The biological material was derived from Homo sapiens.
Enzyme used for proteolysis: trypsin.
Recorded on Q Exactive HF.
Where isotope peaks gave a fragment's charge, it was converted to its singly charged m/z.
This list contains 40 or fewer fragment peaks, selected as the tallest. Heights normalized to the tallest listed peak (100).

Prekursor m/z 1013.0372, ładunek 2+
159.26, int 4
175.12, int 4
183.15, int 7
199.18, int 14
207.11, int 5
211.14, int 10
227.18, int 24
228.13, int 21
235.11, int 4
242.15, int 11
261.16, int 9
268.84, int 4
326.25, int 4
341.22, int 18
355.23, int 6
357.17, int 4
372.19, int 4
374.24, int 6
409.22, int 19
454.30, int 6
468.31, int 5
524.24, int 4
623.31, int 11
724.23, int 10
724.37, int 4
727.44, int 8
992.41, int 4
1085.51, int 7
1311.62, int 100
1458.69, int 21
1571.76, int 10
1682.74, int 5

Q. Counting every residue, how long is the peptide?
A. Residue count: 17.

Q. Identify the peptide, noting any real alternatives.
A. LLVQLFPELFSDVDFSR, probability 99%

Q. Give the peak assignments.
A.
y1 175.12
a2 199.18
FS-CO internal 207.11
b2 227.18
VQ internal 228.13
FS internal 235.11
QL internal 242.15
LF internal 261.16
b3 326.25
LVQ internal 341.22
y3 409.22
b4 454.30
y4 524.24
y5 623.31
y9 1085.51
y11 1311.62
y12 1458.69
y13 1571.76

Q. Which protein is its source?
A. BEN domain-containing protein 3 (BEND3, Q5T5X7), residues 270 to 286.

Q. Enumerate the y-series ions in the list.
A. y1, y3, y4, y5, y9, y11, y12 and y13.